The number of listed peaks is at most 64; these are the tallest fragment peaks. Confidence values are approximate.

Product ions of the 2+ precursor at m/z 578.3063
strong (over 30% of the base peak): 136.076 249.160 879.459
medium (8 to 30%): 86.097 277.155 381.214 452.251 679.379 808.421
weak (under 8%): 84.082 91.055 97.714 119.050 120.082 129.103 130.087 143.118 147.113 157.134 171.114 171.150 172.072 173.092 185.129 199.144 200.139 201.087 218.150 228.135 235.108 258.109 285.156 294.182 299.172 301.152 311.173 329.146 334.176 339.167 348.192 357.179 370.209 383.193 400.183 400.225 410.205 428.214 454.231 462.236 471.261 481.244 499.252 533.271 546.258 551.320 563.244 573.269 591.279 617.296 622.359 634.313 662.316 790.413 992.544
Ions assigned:
147.113,y1 +K
218.150,y2 +A
381.214,y3 +Y
452.251,y4 +A
551.320,y5 +V
622.359,y6 +A
679.379,y7 +G
808.421,y8 +E
879.459,y9 +A
992.544,y10 +L
277.155,b2 +YL
348.192,b3 +A
129.103,y1-18
130.087,y1-17
200.139,y2-18
790.413,y8-18
249.160,a2
143.118,int(AV-28)
157.134,int(LA-28)
171.114,int(AV)
173.092,int(AE-28)
185.129,int(LA)
201.087,int(AE)
228.135,int(GAV)
235.108,int(AY)
258.109,int(AEG)
299.172,int(GAVA)
329.146,int(AEGA)
334.176,int(VAY)
357.179,int(EGAV)
84.082,Imm-K-17
86.097,Imm-L/I
136.076,Imm-Y
Possible sequences: {"YLAEGAVAYAK": "99%"}
Molecular formula: C54H82N12O16 | Calculated monoisotopic mass: 1154.5972 Da | Precursor error: +0.8 ppm | Backbone bonds with an ion: 10 of 10 | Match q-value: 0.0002 | Stretches of unproven order: none

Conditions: This one is from Segatella baroniae B14. The sample: strain: B14; material: cells; medium: M2-B. Peptides were generated by digestion with trypsin. The instrument was Q Exactive HF, and the fragmentation method was HCD.